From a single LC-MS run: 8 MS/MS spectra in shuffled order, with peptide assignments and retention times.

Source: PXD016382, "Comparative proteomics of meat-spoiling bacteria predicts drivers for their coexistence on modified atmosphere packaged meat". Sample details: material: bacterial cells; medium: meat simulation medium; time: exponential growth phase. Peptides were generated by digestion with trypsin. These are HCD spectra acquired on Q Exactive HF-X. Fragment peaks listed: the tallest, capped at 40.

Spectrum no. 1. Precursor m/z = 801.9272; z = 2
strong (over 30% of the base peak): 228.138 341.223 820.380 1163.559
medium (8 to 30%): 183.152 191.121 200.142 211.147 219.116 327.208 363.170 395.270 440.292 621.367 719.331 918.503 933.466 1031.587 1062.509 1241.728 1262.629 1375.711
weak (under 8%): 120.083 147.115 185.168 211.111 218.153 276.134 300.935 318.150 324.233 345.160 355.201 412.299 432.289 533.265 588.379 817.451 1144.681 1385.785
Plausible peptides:
* INLVTEITGEQEEK (99%)
Fragment annotation:
mz,ion
147.115,y1
533.265,y4
719.331,y6
820.380,y7
933.466,y8
1062.509,y9
1163.559,y10
1262.629,y11
1375.711,y12
228.138,b2
341.223,b3
440.292,b4
211.111,b2-NH3
200.142,a2
412.299,a4
327.208,internal NLV
Retention time: 52.3 min

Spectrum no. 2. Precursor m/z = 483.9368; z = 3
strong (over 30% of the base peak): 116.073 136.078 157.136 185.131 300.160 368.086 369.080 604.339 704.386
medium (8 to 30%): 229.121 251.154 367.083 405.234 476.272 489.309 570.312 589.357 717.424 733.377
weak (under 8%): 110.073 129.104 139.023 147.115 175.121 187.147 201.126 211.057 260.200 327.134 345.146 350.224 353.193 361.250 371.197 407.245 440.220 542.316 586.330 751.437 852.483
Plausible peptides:
* LHVGYYLDGATLK (99%)
Fragment annotation:
mz,ion
147.115,y1
260.200,y2
361.250,y3
489.309,y5
604.339,y6
717.424,y7
251.154,b2
350.224,b3
407.245,b4
570.312,b5
733.377,b6
129.104,y1-H2O
586.330,y6-H2O
542.316,a5
345.146,internal DGAT
110.073,H immonium
136.078,Y immonium
Retention time: 47.0 min

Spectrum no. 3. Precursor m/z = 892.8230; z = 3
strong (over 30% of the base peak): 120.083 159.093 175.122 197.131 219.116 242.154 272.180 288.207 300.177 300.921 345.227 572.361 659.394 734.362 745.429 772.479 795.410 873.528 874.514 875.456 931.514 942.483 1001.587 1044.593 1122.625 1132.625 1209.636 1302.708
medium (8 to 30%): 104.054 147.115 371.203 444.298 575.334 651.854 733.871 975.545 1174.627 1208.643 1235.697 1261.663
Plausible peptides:
* WIAPIHIVEDQLEMQTLSQVGLR (99%)
Fragment annotation:
mz,ion
175.122,y1
288.207,y2
345.227,y3
444.298,y4
572.361,y5
659.394,y6
772.479,y7
873.528,y8
1001.587,y9
1132.625,y10
1261.663,y11
300.177,b2
371.203,b3
1174.627,b10
1302.708,b11
651.854,b11++
272.180,a2
242.154,internal QL
104.054,M immonium
159.093,W immonium
Retention time: 63.4 min

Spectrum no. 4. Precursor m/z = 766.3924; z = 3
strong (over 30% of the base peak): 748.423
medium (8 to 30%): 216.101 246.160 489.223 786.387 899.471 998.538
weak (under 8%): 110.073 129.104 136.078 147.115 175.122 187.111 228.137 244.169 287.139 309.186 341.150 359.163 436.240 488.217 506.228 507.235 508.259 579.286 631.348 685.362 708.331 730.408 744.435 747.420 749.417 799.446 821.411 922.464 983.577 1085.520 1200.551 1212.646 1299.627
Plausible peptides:
* TIRDENGIVVDYTIEGDYPK (99%)
Fragment annotation:
mz,ion
147.115,y1
244.169,y2
579.286,y5
708.331,y6
821.411,y7
922.464,y8
1085.520,y9
1200.551,y10
1299.627,y11
786.387,b7
899.471,b8
998.538,b9
1212.646,b11
129.104,y1-H2O
136.078,Y immonium
Retention time: 49.3 min

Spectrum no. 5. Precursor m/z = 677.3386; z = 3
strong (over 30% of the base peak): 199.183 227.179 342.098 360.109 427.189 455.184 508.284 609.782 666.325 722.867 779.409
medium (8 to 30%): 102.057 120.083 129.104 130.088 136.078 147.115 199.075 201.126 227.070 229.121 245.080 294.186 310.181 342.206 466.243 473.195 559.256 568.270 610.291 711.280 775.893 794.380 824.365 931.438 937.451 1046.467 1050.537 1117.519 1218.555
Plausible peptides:
* EDDLLIITADHGNDPTYK (99%)
Fragment annotation:
mz,ion
147.115,y1
310.181,y2
508.284,y4
794.380,y7
931.438,y8
1046.467,y9
559.256,y10++
1218.555,y11
609.782,y11++
666.325,y12++
722.867,y13++
779.409,y14++
245.080,b2
360.109,b3
473.195,b4
129.104,y1-H2O
130.088,y1-NH3
227.070,b2-H2O
342.098,b3-H2O
455.184,b4-H2O
568.270,b5-H2O
102.057,a1
199.183,internal LL-CO
201.126,internal DL-CO
227.179,internal LL
229.121,internal DL
342.206,internal DLL
136.078,Y immonium
Retention time: 49.7 min

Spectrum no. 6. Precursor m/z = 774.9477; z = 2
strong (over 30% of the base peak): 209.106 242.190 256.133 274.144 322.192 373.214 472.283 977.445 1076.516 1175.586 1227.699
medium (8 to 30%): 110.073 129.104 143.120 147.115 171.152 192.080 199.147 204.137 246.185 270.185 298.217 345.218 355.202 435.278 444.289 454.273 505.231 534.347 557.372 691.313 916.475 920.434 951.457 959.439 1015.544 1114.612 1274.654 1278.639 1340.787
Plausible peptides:
* AHILVVDDEPTIVK (99%)
Fragment annotation:
mz,ion
147.115,y1
246.185,y2
557.372,y5
916.475,y8
1015.544,y9
1114.612,y10
1227.699,y11
1340.787,y12
209.106,b2
322.192,b3
435.278,b4
534.347,b5
129.104,y1-H2O
110.073,H immonium
Likely interfering peptide: SSVVVVGTQWGDEGK, 2+, precursor 774.40. Ions: y2 204.137, b3 274.144, b4 373.214, b5 472.283, y5 505.231, y6 691.313, y9 977.445, y10 1076.516, y11 1175.586, y12 1274.654
Retention time: 46.2 min

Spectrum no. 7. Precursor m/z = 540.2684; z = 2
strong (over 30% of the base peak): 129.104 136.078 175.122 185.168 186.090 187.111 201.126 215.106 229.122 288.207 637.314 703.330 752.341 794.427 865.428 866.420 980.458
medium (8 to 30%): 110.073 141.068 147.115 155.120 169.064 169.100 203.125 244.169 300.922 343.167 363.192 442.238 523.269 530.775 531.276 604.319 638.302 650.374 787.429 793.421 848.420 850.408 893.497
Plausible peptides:
* VDLDNNYAR (99%)
Fragment annotation:
mz,ion
175.122,y1
523.269,y4
637.314,y5
752.341,y6
865.428,y7
980.458,y8
215.106,b2
187.111,a2
343.167,internal LDN
136.078,Y immonium
Retention time: 33.7 min

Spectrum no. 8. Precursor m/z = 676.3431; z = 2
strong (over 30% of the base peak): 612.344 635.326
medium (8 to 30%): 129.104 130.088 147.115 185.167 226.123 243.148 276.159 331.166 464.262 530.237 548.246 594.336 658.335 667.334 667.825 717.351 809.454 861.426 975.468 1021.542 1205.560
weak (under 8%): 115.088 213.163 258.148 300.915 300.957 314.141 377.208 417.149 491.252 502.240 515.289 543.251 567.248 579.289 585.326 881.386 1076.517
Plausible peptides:
* LSYRDPENTEK (90%)
Fragment annotation:
mz,ion
147.115,y1
276.159,y2
377.208,y3
491.252,y4
717.351,y6
635.326,b5
861.426,b7
975.468,b8
1076.517,b9
1205.560,b10
129.104,y1-H2O
130.088,y1-NH3
258.148,y2-H2O
667.334,precursor-H2O++
667.825,precursor-NH3++
Retention time: 28.6 min